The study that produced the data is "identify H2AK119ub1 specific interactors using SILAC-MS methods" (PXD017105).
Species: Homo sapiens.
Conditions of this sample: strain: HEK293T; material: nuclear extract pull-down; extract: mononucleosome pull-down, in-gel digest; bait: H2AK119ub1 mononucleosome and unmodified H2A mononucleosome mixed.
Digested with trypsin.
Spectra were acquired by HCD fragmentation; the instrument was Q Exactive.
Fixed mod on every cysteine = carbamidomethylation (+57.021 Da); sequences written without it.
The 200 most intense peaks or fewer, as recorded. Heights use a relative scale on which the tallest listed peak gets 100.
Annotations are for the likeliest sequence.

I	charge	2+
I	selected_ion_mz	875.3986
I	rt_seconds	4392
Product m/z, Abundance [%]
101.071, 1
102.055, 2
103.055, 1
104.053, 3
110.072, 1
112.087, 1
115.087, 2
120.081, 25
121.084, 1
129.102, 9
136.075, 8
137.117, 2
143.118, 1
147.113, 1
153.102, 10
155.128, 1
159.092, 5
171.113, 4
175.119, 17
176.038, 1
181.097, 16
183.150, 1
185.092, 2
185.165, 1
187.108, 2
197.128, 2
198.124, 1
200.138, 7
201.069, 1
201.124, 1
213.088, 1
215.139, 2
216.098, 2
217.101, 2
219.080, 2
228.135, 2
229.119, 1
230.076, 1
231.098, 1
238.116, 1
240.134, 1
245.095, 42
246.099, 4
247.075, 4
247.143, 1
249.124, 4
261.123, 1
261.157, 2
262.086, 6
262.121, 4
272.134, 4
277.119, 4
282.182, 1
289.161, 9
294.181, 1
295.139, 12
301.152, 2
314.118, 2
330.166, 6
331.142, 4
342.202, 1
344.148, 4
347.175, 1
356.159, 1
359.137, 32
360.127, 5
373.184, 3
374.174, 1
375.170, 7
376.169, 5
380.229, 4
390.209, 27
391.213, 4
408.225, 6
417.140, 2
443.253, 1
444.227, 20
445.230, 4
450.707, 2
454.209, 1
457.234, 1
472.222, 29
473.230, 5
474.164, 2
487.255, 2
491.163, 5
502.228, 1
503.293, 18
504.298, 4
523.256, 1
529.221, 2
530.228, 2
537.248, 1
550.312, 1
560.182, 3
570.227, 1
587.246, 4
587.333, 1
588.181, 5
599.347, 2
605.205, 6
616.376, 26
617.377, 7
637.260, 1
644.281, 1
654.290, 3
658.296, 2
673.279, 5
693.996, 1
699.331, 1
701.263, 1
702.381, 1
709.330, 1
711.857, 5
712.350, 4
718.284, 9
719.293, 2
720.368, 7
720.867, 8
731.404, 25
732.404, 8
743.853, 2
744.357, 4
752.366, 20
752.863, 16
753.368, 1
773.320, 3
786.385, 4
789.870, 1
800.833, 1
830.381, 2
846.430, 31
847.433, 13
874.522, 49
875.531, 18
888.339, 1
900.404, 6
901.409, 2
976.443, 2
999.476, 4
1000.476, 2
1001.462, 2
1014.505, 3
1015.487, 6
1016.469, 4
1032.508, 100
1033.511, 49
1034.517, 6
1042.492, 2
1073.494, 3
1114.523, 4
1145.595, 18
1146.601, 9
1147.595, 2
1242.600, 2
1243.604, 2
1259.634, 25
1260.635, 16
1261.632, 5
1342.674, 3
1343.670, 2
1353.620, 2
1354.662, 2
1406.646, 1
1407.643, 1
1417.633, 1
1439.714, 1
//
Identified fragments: y8 at 1032.508 | y8 13C at 1033.511 | int PM(+15.99) at 245.095 | int PM(+15.99)N at 359.137 | y7 at 846.430 | int PM(+15.99)NI at 472.222 | y3 at 390.209 | y5 at 616.376 | y6 at 731.404 | y10 at 1259.634 | y12(2+) at 752.366 | y9 at 1145.595 | y4 at 503.293 | y1 at 175.119 | y10 13C at 1260.635 | y12(2+) 13C at 752.863 | y7 13C at 847.433 | y9 13C at 1146.601 | y2 at 289.161 | b6 at 718.284 | y6 13C at 732.404 | y12-CH4SO(2+) 13C at 720.867 | int M(+15.99)NI at 375.170 | int NI-CO at 200.138 | y12-CH4SO(2+) at 720.368 | y5 13C at 617.377 | b5 at 605.205 | int M(+15.99)N at 262.086 | y8-NH3 at 1015.487 | y8 13C2 at 1034.517 | y10 13C2 at 1261.632 | imm. W at 159.092 | b5-NH3 at 588.181 | b4 at 491.163 | int PM(+15.99) 13C at 246.099 | y2-NH3 at 272.134 | b2 at 247.075 | y3 13C at 391.213 | y4 13C at 504.298 | int DDI at 344.148 | y8-H2O at 1014.505 | b6-CH4SO at 654.290 | y3-NH3 at 373.184 | imm. M at 104.053 | y11-CH4SO at 1342.674 | y10-NH3 at 1242.600 | a2 at 219.080 | y11-CH4SO 13C at 1343.670 | int PM(+15.99)-CO at 217.101 | b6 13C at 719.293 | int NI at 228.135 | y12-NH3(2+) at 743.853 | y10-NH3 13C at 1243.604 | y9 13C2 at 1147.595 | int DP-CO at 185.092 | int IT-H2O at 197.128 | int WDD at 417.140 | int DPM(+15.99)N at 474.164 | y5-NH3 at 599.347 | int TN at 216.098 | int IT at 215.139 | int DI at 229.119 | y12(2+) 13C2 at 753.368 | int DI-CO at 201.124 | b6-NH3 at 701.263 | int DP at 213.088 | int DII at 342.202 | imm. R-NH3 at 112.087
Peptide: MDPM(+15.99)NIWDDIITNR - almost certain, 98%
Formula: C74H116N20O25S2
Calculated monoisotopic mass: 1748.7862 Da
Share of listed intensity explained: 65%
Bond coverage: 11 of 13
Protein: DNA-dependent protein kinase catalytic subunit (PRKDC, P78527)
Position in protein: 3173-3186
Species: Homo sapiens
Neutral mass: 1748.783 Da